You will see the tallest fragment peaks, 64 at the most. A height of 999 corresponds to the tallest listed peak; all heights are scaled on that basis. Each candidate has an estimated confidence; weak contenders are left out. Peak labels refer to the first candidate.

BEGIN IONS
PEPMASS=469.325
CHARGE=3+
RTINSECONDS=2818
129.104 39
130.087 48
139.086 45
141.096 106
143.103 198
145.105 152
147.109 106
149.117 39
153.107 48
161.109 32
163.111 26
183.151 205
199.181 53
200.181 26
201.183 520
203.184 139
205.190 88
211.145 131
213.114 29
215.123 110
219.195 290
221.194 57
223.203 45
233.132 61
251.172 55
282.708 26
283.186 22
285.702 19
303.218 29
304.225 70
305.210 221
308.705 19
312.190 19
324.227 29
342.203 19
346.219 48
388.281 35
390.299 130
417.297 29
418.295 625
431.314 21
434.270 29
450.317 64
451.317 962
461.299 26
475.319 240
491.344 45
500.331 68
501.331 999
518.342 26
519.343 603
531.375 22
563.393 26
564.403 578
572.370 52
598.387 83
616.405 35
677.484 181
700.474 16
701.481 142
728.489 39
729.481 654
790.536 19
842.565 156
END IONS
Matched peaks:
| m/z | ion |
|---|---|
| 183.151 | PL-CO internal |
| 211.145 | PL internal |
| 282.708 | y2^2+ |
| 305.210 | cleaved tag |
| 312.190 | TPL internal |
| 324.227 | PLI internal |
| 390.299 | a1 |
| 418.295 | b1 |
| 451.317 | y1 |
| 491.344 | a2 |
| 501.331 | b2-H2O |
| 519.343 | b2 |
| 564.403 | y2 |
| 598.387 | b3-H2O |
| 616.405 | b3 |
| 677.484 | y3 |
| 701.481 | a4 |
| 729.481 | b4 |
| 842.565 | b5 |
Suggested sequence: (+304.21)-LTPLILK(+304.21) (prob. 85%)
Modified residues: an iTRAQ 8-plex tag on the N-terminus and an iTRAQ 8-plex tag on K7
Chemical formula: C53[13C]14H120N14[15N]2O15
Share of listed intensity explained: 64%
Neutral mass: 1404.953 Da

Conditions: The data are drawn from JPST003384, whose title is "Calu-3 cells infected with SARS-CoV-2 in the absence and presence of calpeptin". The analysed material came from Homo sapiens. Sample details: strain: Calu-3; material: cells. Cleavage enzyme: trypsin. Instrument = TripleTOF 5600.